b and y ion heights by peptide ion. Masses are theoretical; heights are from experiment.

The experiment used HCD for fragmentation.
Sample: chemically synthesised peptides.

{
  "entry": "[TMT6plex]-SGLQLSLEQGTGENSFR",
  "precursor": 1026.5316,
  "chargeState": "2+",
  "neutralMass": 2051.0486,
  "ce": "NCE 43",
  "MZ": [175.119, 317.202, 322.187, 374.224, 409.219, 487.308, 523.262, 615.366, 709.326, 728.450, 815.482, 867.396, 995.454, 1057.609, 1324.613, 1437.697],
  "rel": [57.0, 43.0, 16.0, 78.0, 13.0, 77.0, 32.0, 100.0, 9.0, 30.0, 44.0, 12.0, 18.0, 14.0, 13.0, 7.0],
  "assignment": ["y1", "b1", "y2", "b2", "y3", "b3", "y4", "b4", "y6", "b5", "b6", "y8", "y9", "b8", "y12", "y13"]
}

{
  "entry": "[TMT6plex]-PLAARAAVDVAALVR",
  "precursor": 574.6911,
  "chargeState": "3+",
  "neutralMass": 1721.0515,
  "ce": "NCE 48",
  "MZ": [175.119, 274.187, 369.745, 387.271, 405.263, 440.307, 440.782, 458.309, 490.316, 511.344, 529.346, 547.830, 582.381, 597.364, 606.365, 628.414, 632.882, 668.401, 698.425, 743.441, 774.477, 842.509, 913.547, 984.584, 1094.652, 1264.757],
  "rel": [94.0, 11.0, 9.0, 5.0, 3.0, 36.0, 5.0, 8.0, 5.0, 50.0, 14.0, 100.0, 16.0, 26.0, 1.0, 41.0, 26.0, 9.0, 2.0, 15.0, 2.0, 6.0, 7.0, 9.0, 5.0, 2.0],
  "assignment": ["y1", "y2", "b5++", "y3", "b6++", "b2", "b7++", "y4", "b8++", "b3", "y5", "b9++", "b4", "b10++", "y12++", "y6", "b11++", "b12++", "y14++", "y7", "b14++", "y8", "y9", "y10", "b9", "b11"]
}

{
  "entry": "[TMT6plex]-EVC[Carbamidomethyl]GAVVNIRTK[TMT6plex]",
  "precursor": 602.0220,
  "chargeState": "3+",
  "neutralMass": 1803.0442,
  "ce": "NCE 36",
  "MZ": [317.216, 359.213, 373.758, 376.276, 430.779, 458.281, 477.323, 480.314, 529.848, 565.366, 593.877, 618.312, 633.424, 664.371, 673.892, 675.333, 714.895, 723.427, 746.370, 746.509, 845.439, 860.552, 944.507, 959.620, 1129.725, 1171.634, 1186.747, 1346.778, 1445.846],
  "rel": [6.0, 72.0, 15.0, 37.0, 6.0, 30.0, 66.0, 8.0, 5.0, 5.0, 25.0, 12.0, 7.0, 20.0, 72.0, 37.0, 8.0, 86.0, 100.0, 5.0, 77.0, 11.0, 20.0, 16.0, 4.0, 4.0, 12.0, 10.0, 2.0],
  "assignment": ["y3++", "b1", "y4++", "y1", "y5++", "b2", "y2", "y6++", "y7++", "y8++", "y9++", "b3", "y3", "b10++", "y10++", "b4", "b11++", "y11++", "b5", "y4", "b6", "y5", "b7", "y6", "y8", "b9", "y9", "y10", "y11"]
}

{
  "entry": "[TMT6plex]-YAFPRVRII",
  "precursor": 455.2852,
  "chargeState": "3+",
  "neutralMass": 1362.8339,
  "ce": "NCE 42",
  "MZ": [132.102, 245.186, 377.258, 393.234, 401.287, 432.750, 450.793, 464.271, 482.284, 486.311, 500.355, 611.339, 753.509, 971.615],
  "rel": [7.0, 3.0, 4.0, 68.0, 5.0, 12.0, 1.0, 100.0, 5.0, 5.0, 13.0, 23.0, 2.0, 1.0],
  "assignment": ["y1", "y2", "y6++", "b1", "y3", "b5++", "y7++", "b2", "b6++", "y8++", "y4", "b3", "y6", "y8"]
}

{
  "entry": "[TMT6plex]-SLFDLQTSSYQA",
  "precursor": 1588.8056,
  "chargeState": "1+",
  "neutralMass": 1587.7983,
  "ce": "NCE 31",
  "MZ": [317.202, 430.286, 577.355, 692.382, 805.466, 933.524, 1034.572, 1121.604, 1208.636, 1371.699, 1499.758],
  "rel": [13.0, 17.0, 13.0, 100.0, 32.0, 56.0, 28.0, 24.0, 23.0, 11.0, 16.0],
  "assignment": ["b1", "b2", "b3", "b4", "b5", "b6", "b7", "b8", "b9", "b10", "b11"]
}

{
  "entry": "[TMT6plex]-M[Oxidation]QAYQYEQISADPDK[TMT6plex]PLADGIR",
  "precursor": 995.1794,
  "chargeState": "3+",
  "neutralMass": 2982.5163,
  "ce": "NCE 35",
  "MZ": [175.119, 288.203, 345.224, 377.206, 460.251, 505.264, 531.289, 549.845, 576.301, 607.359, 644.373, 655.885, 713.399, 739.365, 741.425, 748.917, 792.433, 848.975, 867.423, 977.526, 1030.487, 1059.057, 1098.683, 1159.529, 1204.618, 1287.588, 1310.763, 1400.672, 1425.790, 1496.827, 1583.859, 1673.768, 1696.943, 1825.002],
  "rel": [19.0, 1.0, 80.0, 4.0, 3.0, 4.0, 4.0, 64.0, 10.0, 2.0, 2.0, 100.0, 3.0, 10.0, 18.0, 2.0, 3.0, 2.0, 14.0, 4.0, 4.0, 2.0, 21.0, 6.0, 1.0, 5.0, 37.0, 2.0, 4.0, 3.0, 7.0, 3.0, 2.0, 2.0],
  "assignment": ["y1", "y2", "y3", "b1", "y4", "b2", "y5", "y8++", "b3", "y9++", "y6", "y10++", "y11++", "b4", "y7", "y12++", "y13++", "y14++", "b5", "y16++", "b6", "y17++", "y8", "b7", "y19++", "b8", "y10", "b9", "y11", "y12", "y13", "b12", "y14", "y15"]
}

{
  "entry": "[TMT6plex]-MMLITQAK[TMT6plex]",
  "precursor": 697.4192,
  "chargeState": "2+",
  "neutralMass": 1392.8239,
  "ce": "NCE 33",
  "MZ": [361.211, 376.276, 447.313, 492.251, 575.371, 605.335, 676.419, 718.419, 789.503, 819.467, 902.587, 947.526, 1018.563, 1033.628],
  "rel": [67.0, 46.0, 46.0, 69.0, 33.0, 92.0, 100.0, 68.0, 54.0, 21.0, 29.0, 18.0, 15.0, 30.0],
  "assignment": ["b1", "y1", "y2", "b2", "y3", "b3", "y4", "b4", "y5", "b5", "y6", "b6", "b7", "y7"]
}

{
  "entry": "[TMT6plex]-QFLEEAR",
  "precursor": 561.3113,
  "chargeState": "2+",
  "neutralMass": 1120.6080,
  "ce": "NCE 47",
  "MZ": [175.119, 246.156, 358.229, 375.199, 504.241, 505.297, 617.325, 618.381, 747.424, 764.394, 876.466],
  "rel": [90.0, 100.0, 80.0, 20.0, 5.0, 73.0, 6.0, 32.0, 29.0, 9.0, 7.0],
  "assignment": ["y1", "y2", "b1", "y3", "y4", "b2", "y5", "b3", "b4", "y6", "b5"]
}

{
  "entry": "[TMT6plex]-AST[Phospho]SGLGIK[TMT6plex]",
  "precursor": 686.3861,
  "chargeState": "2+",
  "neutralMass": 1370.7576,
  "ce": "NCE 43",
  "MZ": [301.207, 376.276, 388.239, 489.360, 546.381, 659.465, 716.487, 803.519],
  "rel": [79.0, 100.0, 32.0, 20.0, 54.0, 11.0, 19.0, 16.0],
  "assignment": ["b1", "y1", "b2", "y2", "y3", "y4", "y5", "y6"]
}

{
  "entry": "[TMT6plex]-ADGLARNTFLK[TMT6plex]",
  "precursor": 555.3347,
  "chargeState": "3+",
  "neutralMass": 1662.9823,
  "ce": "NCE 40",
  "MZ": [301.207, 376.276, 407.243, 416.234, 464.264, 473.256, 489.360, 504.314, 514.788, 539.832, 586.340, 588.322, 596.374, 624.885, 636.428, 644.864, 657.377, 682.398, 737.476, 851.519],
  "rel": [12.0, 72.0, 28.0, 63.0, 9.0, 30.0, 66.0, 2.0, 7.0, 4.0, 48.0, 9.0, 3.0, 100.0, 34.0, 11.0, 29.0, 15.0, 17.0, 17.0],
  "assignment": ["b1", "y1", "b6++", "b2", "b7++", "b3", "y2", "y6++", "b8++", "y7++", "b4", "b9++", "y8++", "y9++", "y3", "b10++", "b5", "y10++", "y4", "y5"]
}

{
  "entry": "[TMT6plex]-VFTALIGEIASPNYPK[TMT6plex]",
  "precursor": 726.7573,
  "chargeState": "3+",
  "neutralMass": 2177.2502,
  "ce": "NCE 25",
  "MZ": [237.168, 376.276, 424.247, 467.763, 473.328, 559.824, 636.392, 648.392, 652.856, 709.398, 750.435, 761.476, 847.488, 874.560, 931.581, 934.520, 1005.557, 1060.624, 1173.708, 1244.745, 1331.777],
  "rel": [1.0, 5.0, 70.0, 25.0, 73.0, 3.0, 13.0, 9.0, 2.0, 1.0, 9.0, 29.0, 100.0, 28.0, 6.0, 38.0, 23.0, 40.0, 9.0, 12.0, 12.0],
  "assignment": ["y2++", "y1", "y5++", "y6++", "y2", "y8++", "y3", "b4", "y10++", "y11++", "y4", "b5", "y5", "b6", "b7", "y6", "y7", "b8", "b9", "b10", "b11"]
}

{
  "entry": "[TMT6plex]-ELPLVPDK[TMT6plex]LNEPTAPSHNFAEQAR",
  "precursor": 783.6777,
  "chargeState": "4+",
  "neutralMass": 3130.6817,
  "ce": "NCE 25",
  "MZ": [175.119, 359.213, 374.215, 472.297, 486.736, 503.257, 574.294, 578.778, 614.297, 675.924, 682.434, 713.347, 713.710, 721.363, 732.466, 766.435, 781.502, 784.403, 789.487, 804.449, 835.406, 853.472, 854.008, 877.151, 887.471, 920.165, 953.059, 972.465, 986.531, 988.577, 993.582, 1059.497, 1080.620, 1156.549, 1176.101],
  "rel": [1.7, 1.7, 1.7, 5.0, 8.3, 1.7, 5.0, 31.7, 5.0, 1.7, 10.0, 16.7, 13.3, 6.7, 3.3, 10.0, 10.0, 100.0, 3.3, 10.0, 13.3, 8.3, 25.0, 1.7, 5.0, 3.3, 5.0, 3.3, 3.3, 26.7, 6.7, 3.3, 5.0, 11.7, 6.7],
  "assignment": ["y1", "b1", "y3", "b2", "y8++", "y4", "y5", "y10++", "y11++", "b8++", "b4", "y13++", "y17+++", "y6", "b9++", "b17+++", "b5", "y19+++", "b10++", "b18+++", "y7", "b19+++", "b11++", "b20+++", "y22+++", "b21+++", "b13++", "y8", "b23+++", "b14++", "b7", "y9", "b16++", "y10", "y19++"]
}